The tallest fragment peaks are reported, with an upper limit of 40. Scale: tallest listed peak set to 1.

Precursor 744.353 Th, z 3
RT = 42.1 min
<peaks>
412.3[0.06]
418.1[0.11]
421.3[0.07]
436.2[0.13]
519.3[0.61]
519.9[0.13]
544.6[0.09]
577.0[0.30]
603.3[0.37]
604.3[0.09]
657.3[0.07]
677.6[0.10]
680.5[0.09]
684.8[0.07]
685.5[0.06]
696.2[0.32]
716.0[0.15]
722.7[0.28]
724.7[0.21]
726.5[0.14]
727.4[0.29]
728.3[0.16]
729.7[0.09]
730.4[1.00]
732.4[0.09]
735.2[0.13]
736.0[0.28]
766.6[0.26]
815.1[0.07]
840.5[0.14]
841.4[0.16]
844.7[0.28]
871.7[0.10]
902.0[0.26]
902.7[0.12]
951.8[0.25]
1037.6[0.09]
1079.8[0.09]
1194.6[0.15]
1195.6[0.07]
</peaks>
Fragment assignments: 603.3 y5, 841.4 y7, 421.3 y7 2+, 1037.6 y9, 519.3 y9 2+, 577.0 y10 2+, 684.8 y12 2+, 766.6 y13 2+, 844.7 y15 2+, 902.0 y16 2+, 951.8 y17 2+, 677.6 y18 3+, 1194.6 b11, 696.2 b13 2+, 815.1 b15 2+, 412.3 b4-NH3, 544.6 y14 3+ or b5, 604.3 y5 isotope, 1195.6 b11 isotope
Best hit: [+43.0058]-GTKVDGVYTDDPVTHPEAMR (long shot)
Measured neutral mass: 2230.037 Da

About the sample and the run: Sampled organism(s): Acidithiobacillus caldus. The sample: strain: DSM 8584; genome: GCF_000175575.2; setting: axenic continuous culture, 38 °C; medium: Mackintosh basal salt medium with 5 mM potassium tetrathionate, pH 2.0. Digestion protease: trypsin. These are CID spectra acquired on LTQ Orbitrap Elite. The fragment scans are low resolution (about ±0.5 m/z).